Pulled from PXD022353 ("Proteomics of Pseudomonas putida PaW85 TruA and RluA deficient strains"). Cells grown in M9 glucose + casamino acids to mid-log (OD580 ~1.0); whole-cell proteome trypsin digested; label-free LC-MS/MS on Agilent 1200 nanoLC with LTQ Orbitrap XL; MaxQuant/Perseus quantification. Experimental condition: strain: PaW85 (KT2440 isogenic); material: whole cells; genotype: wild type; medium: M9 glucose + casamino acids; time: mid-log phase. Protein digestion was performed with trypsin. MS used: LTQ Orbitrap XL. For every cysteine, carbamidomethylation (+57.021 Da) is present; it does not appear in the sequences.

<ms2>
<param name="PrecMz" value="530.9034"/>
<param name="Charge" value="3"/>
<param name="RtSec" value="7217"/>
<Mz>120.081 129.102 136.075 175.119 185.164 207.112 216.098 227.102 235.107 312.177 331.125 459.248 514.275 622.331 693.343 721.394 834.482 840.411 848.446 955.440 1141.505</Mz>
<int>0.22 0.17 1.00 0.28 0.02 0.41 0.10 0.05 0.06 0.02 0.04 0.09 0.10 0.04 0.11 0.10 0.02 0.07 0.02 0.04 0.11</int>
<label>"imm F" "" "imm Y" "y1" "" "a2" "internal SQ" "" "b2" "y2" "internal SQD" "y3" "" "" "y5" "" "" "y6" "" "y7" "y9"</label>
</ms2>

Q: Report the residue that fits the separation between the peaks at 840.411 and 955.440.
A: Gap: 115.029 | Match: aspartate (D) | Residue mass: 115.027

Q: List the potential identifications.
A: AYSQDADFYAFHR (firm)

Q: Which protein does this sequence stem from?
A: Protein HflC (hflC, Q88DD6), residues 244 to 256.

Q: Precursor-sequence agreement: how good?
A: Compared with the calculated m/z (530.9039), the error amounts to -1.0 ppm.

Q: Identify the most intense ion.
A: The signal at m/z 136.075 corresponds to imm Y, namely the immonium ion of tyrosine.